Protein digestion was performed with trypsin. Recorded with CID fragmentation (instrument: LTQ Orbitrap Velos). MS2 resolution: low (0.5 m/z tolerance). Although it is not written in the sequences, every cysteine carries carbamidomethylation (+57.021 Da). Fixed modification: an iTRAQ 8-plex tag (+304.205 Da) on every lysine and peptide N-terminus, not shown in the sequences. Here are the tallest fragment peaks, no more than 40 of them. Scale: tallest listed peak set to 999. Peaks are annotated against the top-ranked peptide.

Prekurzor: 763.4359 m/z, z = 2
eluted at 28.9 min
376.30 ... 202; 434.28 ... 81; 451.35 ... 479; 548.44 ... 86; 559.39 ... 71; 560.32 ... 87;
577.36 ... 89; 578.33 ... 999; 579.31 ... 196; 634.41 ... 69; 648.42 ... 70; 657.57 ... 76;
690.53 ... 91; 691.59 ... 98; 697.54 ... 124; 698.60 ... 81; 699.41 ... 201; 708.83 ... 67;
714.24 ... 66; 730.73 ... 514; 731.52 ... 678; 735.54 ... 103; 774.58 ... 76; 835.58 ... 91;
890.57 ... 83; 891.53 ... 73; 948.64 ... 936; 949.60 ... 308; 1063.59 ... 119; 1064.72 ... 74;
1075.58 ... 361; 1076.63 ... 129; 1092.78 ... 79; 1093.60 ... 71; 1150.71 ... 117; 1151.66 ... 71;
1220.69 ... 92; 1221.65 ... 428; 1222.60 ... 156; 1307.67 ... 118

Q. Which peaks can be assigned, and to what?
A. {"y1 +K": 451.35, "y6": 948.64, "y7 +D": 1063.59, "y8 +S": 1150.71, "b1 +A": 376.30, "b3 +SD": 578.33, "b5 +PV": 774.58, "b8 +SVD": 1075.58, "y1-NH3": 434.28, "y2-H2O": 548.44, "y3-NH3": 648.42, "y4-NH3": 735.54, "b3-H2O": 560.32, "b4-H2O": 657.57, "b3 isotope": 579.31, "y6 isotope": 949.60, "y7 isotope": 1064.72, "b8 isotope": 1076.63, "y8 isotope": 1151.66}

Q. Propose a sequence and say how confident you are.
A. ASDPVSVDK [very high]

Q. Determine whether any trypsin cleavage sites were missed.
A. No missed sites.

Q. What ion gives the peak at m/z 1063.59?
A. m/z 1063.59 corresponds to y7, i.e. the last 7 residues (DPVSVDK), charge 1+.

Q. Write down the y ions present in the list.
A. y1, y6, y7 and y8.